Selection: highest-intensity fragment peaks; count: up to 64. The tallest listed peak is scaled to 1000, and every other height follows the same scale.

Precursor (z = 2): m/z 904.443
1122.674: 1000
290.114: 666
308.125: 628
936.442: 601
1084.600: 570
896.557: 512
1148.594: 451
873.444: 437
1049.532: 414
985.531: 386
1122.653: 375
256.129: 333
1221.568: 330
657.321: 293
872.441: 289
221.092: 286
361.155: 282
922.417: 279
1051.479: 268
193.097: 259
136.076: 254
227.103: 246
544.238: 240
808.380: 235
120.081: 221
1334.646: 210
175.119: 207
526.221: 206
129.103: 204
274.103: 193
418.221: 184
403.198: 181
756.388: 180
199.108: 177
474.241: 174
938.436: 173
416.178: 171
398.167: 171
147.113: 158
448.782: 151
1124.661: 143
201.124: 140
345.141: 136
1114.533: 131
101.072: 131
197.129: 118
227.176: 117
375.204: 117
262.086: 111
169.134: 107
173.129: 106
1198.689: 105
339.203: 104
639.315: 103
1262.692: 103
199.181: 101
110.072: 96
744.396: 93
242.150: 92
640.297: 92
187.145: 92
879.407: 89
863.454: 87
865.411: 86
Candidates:
#1 SC[+71.0371]VIIVAEGFGQDWGR: 75%
Measured neutral mass: 1806.871 Da
Peak identities: immonium Q at 101.072, immonium F at 120.081, y1 at 175.119, b2 at 262.086, b3 at 361.155, y3 at 418.221, b4 at 474.241, y8 at 922.417, y11 at 1221.568, y12 at 1334.646

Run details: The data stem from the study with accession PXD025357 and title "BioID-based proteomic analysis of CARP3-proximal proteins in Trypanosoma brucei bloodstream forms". Species of origin: Trypanosoma brucei. Conditions of this sample: material: cells; time: bloodstream form. Peptides were produced with trypsin as the protease. Run on Q Exactive. The software merged each recognised isotope cluster into one peak at charge 1.